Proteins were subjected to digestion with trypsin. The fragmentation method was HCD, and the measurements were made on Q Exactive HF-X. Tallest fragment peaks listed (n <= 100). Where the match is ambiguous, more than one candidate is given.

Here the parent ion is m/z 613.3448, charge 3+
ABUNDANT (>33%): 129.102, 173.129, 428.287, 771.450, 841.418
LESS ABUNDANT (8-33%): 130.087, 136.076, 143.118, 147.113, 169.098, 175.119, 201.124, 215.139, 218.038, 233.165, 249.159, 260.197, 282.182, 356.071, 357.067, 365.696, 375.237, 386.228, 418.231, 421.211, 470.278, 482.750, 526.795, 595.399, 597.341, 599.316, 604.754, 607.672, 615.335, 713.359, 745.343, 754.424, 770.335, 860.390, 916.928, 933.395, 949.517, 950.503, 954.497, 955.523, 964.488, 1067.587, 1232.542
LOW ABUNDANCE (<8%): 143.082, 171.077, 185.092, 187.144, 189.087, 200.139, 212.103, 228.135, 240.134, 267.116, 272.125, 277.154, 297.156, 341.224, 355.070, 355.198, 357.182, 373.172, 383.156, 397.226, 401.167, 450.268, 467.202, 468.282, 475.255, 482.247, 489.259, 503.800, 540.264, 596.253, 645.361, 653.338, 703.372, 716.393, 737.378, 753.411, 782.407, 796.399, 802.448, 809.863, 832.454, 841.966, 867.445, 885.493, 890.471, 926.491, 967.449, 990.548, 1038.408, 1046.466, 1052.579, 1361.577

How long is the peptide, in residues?
15 residues long.

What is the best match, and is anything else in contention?
RALEENQLIPTELRR
How sure: firm

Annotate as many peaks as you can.
* 175.119 = y1
* 771.450 = y6
* 386.228 = y6²⁺
* 470.278 = b4
* 599.316 = b5
* 713.359 = b6
* 357.182 = b6²⁺
* 841.418 = b7
* 421.211 = b7²⁺
* 954.497 = b8
* 1067.587 = b9
* 832.454 = b14²⁺
* 607.672 = precursor-NH3³⁺

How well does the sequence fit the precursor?
The calculated m/z comes out at 613.3463, for an error of -2.4 ppm.

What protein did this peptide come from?
U3 small nucleolar ribonucleoprotein protein IMP4 (Imp4, Q8VHZ7), residues 34 to 48.